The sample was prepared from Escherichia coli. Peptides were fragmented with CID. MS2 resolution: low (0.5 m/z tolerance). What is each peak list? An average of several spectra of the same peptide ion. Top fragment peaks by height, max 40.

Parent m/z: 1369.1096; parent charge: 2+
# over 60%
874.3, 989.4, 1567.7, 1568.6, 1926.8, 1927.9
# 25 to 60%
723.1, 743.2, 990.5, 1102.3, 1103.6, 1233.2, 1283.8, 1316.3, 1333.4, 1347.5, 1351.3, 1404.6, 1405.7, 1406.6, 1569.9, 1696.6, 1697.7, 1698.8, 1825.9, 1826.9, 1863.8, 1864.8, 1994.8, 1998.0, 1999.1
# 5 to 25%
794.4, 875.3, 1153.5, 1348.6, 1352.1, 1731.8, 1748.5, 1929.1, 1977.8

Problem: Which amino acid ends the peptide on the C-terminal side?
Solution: K = lysine.

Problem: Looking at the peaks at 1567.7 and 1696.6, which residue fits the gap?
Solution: The match is glutamate (E): gap 128.9, residue mass 129.0.

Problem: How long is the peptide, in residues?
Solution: 25 residues in total.

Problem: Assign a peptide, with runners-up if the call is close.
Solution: GNYGYNAATEEYGNMIDMGILDPTK, very strong, 99%

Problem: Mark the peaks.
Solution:
743.2 y7
874.3 y8
989.4 y9
1102.3 y10
1347.5 y12
1404.6 y13
1567.7 y14
1696.6 y15
1825.9 y16
1926.8 y17
1998.0 y18
1283.8 y23(2+)
1333.4 b12
1748.5 b16
1863.8 b17
1994.8 b18
723.1 b7-17
794.4 b8-17
1153.5 b11-17
1731.8 b16-17
1977.8 b18-17
875.3 y8 isotope
990.5 y9 isotope
1348.6 y12 isotope
1405.7 y13 isotope
1568.6 y14 isotope
1826.9 y16 isotope
1864.8 b17 isotope
1927.9 y17 isotope
1999.1 y18 isotope

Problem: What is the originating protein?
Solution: Chaperonin GroEL (groEL, P0A6F5), residues 474 to 498.